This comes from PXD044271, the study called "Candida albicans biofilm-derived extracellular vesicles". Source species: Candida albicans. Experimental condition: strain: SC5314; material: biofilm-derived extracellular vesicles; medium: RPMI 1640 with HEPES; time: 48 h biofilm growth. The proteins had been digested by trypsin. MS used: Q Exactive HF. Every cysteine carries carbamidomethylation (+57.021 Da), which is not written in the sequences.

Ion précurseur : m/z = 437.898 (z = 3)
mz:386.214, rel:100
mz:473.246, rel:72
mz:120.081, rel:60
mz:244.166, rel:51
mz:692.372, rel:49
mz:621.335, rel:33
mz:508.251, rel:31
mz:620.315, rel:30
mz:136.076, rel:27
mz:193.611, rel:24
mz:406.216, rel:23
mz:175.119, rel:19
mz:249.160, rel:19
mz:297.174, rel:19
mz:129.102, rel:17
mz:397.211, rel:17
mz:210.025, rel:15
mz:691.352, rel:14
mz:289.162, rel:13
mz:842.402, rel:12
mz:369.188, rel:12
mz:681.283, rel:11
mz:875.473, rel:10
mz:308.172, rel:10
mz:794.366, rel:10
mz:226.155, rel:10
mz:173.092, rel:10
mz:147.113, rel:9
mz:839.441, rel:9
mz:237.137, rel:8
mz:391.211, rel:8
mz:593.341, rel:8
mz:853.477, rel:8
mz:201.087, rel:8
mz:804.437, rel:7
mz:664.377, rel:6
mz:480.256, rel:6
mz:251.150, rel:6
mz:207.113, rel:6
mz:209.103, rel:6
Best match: AEVHALAFSPNR (0.99)
Formula: C58H90N18O17; Share of listed intensity explained: 67%; Bonds covered: 9 of 11; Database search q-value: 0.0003; Protein match: Small ribosomal subunit protein RACK1 (ASC1, P83774); Residues: 235-246; Organism: Candida albicans; Measured neutral mass: 1310.672 Da; Order not fixed by the main ion series: A1-E2, V3-H4
Annotation: 175.119: y1; 289.162: y2; 386.214: y3; 193.611: y3++; 473.246: y4; 620.315: y5; 691.352: y6; 804.437: y7; 875.473: y8; 201.087: b2; 508.251: b5; 621.335: b6; 692.372: b7; 839.441: b8; 369.188: y3-NH3; 173.092: a2; 480.256: a5; 593.341: a6; 664.377: a7; 209.103: int HA; 237.137: int VH; 308.172: int VHA; 120.081: F immonium